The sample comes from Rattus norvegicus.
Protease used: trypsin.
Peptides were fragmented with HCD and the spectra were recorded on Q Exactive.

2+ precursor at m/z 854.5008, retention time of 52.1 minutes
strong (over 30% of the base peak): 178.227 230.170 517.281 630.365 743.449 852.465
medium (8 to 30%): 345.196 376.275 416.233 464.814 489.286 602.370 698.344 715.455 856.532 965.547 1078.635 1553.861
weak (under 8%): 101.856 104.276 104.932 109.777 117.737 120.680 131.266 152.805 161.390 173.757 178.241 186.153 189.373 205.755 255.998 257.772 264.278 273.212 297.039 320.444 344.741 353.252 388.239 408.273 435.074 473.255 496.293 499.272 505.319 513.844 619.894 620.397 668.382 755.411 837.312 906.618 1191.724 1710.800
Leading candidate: [+229.1629]-DATLLLPSYEK[+229.1629]
Estimated confidence: 99%
Calculated monoisotopic mass: 1706.9860 Da | Precursor error: +0.6 ppm | Intensity explained: 73% | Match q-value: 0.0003 | Organism: Rattus norvegicus | Order not fixed by the main ion series: none
Annotated peaks: 376.275: y(1)+ | 505.319: y(2)+ | 668.382: y(3)+ | 755.411: y(4)+ | 852.465: y(5)+ | 965.547: y(6)+ | 1078.635: y(7)+ | 1191.724: y(8)+ | 345.196: b(1)+ | 416.233: b(2)+ | 517.281: b(3)+ | 630.365: b(4)+ | 743.449: b(5)+ | 856.532: b(6)+ | 499.272: b(3)-H2O+ | 388.239: a(2)+ | 489.286: a(3)+ | 602.370: a(4)+ | 715.455: a(5)+ | 230.170: tag ion